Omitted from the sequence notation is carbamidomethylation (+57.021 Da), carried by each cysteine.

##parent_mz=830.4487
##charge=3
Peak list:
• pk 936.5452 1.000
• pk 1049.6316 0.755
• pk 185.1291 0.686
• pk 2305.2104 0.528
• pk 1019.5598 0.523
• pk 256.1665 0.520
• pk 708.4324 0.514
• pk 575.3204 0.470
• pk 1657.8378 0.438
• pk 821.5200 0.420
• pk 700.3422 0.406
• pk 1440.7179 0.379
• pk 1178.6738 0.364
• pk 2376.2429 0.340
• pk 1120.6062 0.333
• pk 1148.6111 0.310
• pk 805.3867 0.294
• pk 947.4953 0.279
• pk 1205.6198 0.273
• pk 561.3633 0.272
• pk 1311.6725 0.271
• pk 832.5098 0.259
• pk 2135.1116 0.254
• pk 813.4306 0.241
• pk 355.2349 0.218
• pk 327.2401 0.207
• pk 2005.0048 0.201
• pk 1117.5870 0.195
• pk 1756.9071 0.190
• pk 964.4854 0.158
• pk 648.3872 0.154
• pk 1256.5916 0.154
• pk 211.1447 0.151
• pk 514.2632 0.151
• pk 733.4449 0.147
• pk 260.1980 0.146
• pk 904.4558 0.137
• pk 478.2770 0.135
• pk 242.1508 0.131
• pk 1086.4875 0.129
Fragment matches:
m/z 185.1291: b2
m/z 242.1508: int. LQ
m/z 256.1665: b3
m/z 260.1980: y2
m/z 327.2401: a4
m/z 355.2349: b4
m/z 478.2770: int. VLQH
m/z 561.3633: y5
m/z 708.4324: y6
m/z 733.4449: b7
m/z 821.5200: y7
m/z 832.5098: b8
m/z 936.5452: y8
m/z 947.4953: y16²⁺
m/z 1049.6316: y9
m/z 1117.5870: y19²⁺
m/z 1148.6111: b11
m/z 1178.6738: y10
m/z 1311.6725: b12
m/z 1440.7179: b13
m/z 1657.8378: y14
m/z 1756.9071: y15
m/z 2005.0048: y17-NH3
m/z 2135.1116: y18
m/z 2305.2104: y20
m/z 2376.2429: y21
Plausible peptides:
  IAAVLQHVN(deam)SNYEIDLFSTLIK | low, 50%
  IAAVLQHVNSN(deam)YEIDLFSTLIK | low, 45%
Protein's organism: Enterobacter cloacae

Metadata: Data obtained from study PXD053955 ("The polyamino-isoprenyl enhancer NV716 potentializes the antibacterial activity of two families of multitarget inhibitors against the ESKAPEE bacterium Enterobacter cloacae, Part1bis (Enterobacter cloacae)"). organism=Enterobacter cloacae. Recorded for this sample: strain: ATCC 23355; material: cell lysate; extract: streptavidin enrichment of click-labelled proteins. Proteolytic enzyme: trypsin. Instrument = Q Exactive Plus. Peaks come from MaxQuant's processed lists, in which most multiply charged fragments are given as 1+.